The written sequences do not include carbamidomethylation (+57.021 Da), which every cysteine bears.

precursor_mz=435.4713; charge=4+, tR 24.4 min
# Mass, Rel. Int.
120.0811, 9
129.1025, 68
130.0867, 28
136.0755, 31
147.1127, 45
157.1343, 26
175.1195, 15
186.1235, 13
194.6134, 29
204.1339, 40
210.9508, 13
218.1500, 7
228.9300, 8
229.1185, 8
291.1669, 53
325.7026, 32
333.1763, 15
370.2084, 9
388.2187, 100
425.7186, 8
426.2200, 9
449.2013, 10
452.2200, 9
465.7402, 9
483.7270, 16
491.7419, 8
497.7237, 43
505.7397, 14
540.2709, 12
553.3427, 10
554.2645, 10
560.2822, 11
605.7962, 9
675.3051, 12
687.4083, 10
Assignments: {"147.1127": "y1+ +K", "204.1339": "y2+ +G", "291.1669": "y3+ +S", "388.2187": "y4+ +P", "194.6134": "y4++", "229.1185": "b2+ +VE", "449.2013": "b7++", "505.7397": "b8++ +L", "554.2645": "b9++ +P", "129.1025": "y1-H2O+", "130.0867": "y1-NH3+", "186.1235": "y2-H2O+", "370.2084": "y4-H2O+"}
Assignment: VEKHENCLPMIPSGK (99%)
PTMs: only the fixed ones
Chemical formula: C74H123N21O23S2
Calculated monoisotopic mass: 1737.8542 Da
Bond coverage: 8 of 14
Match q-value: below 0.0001
Source protein: Acetolactate synthase (CCNA_02185, A0A0H3CA17)
Neutral mass: 1737.856 Da
Residues whose order the peaks leave open: V1-E2, K3-C7, M10-I11

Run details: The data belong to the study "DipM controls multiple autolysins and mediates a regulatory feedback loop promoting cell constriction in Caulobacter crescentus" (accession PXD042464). The sample derives from Caulobacter vibrioides. Conditions of this sample: strain: NA1000 derivative; material: cells; extract: anti-FLAG co-immunoprecipitation after formaldehyde crosslinking. Proteins were proteolysed with trypsin. Instrument used: Q Exactive Plus. Fragmentation used: HCD.